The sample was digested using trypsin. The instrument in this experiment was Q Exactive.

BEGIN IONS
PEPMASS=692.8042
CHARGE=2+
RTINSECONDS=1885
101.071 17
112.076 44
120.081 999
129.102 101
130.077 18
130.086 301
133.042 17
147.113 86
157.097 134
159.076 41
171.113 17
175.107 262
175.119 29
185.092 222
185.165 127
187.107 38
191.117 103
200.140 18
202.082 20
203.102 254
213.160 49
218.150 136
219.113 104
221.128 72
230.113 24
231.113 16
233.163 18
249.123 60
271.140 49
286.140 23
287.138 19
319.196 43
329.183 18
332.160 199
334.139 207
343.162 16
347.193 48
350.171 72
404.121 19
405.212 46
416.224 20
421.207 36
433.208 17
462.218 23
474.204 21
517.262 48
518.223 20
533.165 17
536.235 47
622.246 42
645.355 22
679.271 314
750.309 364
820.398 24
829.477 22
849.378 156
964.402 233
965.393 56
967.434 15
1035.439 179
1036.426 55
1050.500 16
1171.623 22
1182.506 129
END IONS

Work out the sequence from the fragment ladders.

In neutral form, the 2+ precursor at m/z 692.8042 has a mass of 1383.594 Da.

y series (read from the C-terminus; start 19.018, water plus a proton):
y1 147.113: +128.095 = K
y2 218.150: +71.037 = A
y3 347.193: +129.043 = E
y4 462.218: +115.025 = D
y5 622.246: +160.028 = C(+57.02)
y6 679.271: +57.025 = G
y7 750.309: +71.038 = A
y8 849.378: +99.069 = V
y9 964.402: +115.024 = D
y10 1035.439: +71.037 = A
y11 1182.506: +147.067 = F
Interval from the last y ion to the full peptide (MH+): 202.10 = possibly A + M, or T + T (order not shown)

From the N-terminus, the b series, with one proton (1.007) as its origin:
b2 203.102: +202.095 = possibly A + M, or T + T (order not shown)
b3 350.171: +147.069 = F
b4 421.207: +71.036 = A
b5 536.235: +115.028 = D

What the steps support is [202.095]FADVAGC[+57.0215]DEAK; they leave the rest open.

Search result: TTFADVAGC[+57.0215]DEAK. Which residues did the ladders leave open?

202.095: TT, 202.095 by calculation
Its calculated mass is 1383.598 Da, and the precursor gives 1383.594.

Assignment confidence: 99%
Explained peaks: 147.113: y1 | 218.150: y2 | 347.193: y3 | 462.218: y4 | 622.246: y5 | 679.271: y6 | 750.309: y7 | 849.378: y8 | 964.402: y9 | 1035.439: y10 | 518.223: y10^2+ | 1182.506: y11 | 203.102: b2 | 350.171: b3 | 421.207: b4 | 536.235: b5 | 129.102: y1-H2O | 130.086: y1-NH3 | 200.140: y2-H2O | 329.183: y3-H2O | 185.092: b2-H2O | 332.160: b3-H2O | 175.107: a2 | 171.113: int. VA | 191.117: int. FA-CO | 219.113: int. FA | 221.128: int. TF-CO | 231.113: int. TF-H2O | 249.123: int. TF | 286.140: int. ADV | 334.139: int. FAD | 343.162: int. DVAG | 404.121: int. AGC[+57.0215]D | 433.208: int. FADV | 120.081: immonium F | 133.042: immonium C(cam)